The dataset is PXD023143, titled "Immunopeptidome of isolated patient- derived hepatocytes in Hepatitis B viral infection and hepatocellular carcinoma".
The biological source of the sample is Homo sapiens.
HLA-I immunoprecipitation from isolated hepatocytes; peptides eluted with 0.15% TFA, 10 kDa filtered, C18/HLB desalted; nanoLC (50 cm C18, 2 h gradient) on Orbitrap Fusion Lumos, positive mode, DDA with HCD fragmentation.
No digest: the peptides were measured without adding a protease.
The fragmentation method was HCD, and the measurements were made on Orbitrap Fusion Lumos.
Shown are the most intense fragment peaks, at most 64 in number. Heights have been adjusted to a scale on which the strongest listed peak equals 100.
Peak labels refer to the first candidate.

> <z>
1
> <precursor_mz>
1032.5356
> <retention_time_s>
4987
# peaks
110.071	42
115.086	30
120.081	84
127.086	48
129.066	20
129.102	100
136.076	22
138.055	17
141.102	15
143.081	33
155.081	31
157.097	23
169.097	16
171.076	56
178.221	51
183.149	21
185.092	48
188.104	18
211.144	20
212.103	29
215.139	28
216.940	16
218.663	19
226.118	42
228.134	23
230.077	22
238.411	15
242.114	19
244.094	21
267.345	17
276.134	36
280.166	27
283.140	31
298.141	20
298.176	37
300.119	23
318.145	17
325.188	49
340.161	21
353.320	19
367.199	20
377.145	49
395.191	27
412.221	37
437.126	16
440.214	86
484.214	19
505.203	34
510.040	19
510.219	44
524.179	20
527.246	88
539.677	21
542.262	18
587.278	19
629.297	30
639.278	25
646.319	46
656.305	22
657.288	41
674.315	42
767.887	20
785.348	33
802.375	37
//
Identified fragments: 185.092 (b2); 298.176 (b3); 412.221 (b4); 527.246 (b5); 674.315 (b6); 802.375 (b7); 395.191 (b4-17); 510.219 (b5-17); 656.305 (b6-18); 657.288 (b6-17); 785.348 (b7-17); 157.097 (a2); 646.319 (a6); 325.188 (internal PLN); 377.145 (internal NDF); 440.214 (internal PLND); 505.203 (internal NDFQ); 120.081 (immonium F)
Rank 1: SPLNDFQVL
ID confidence: secure, 99%
Runners-up: none close
Calculated mass: 1031.5288 Da
Error: -0.4 ppm
Explained intensity: 41%
Bonds covered: 6 of 8
Protein: Hepatocyte growth factor-like protein (MST1, P26927)
Measured neutral mass: 1031.528 Da
Order taken from the database: S1-P2, V8-L9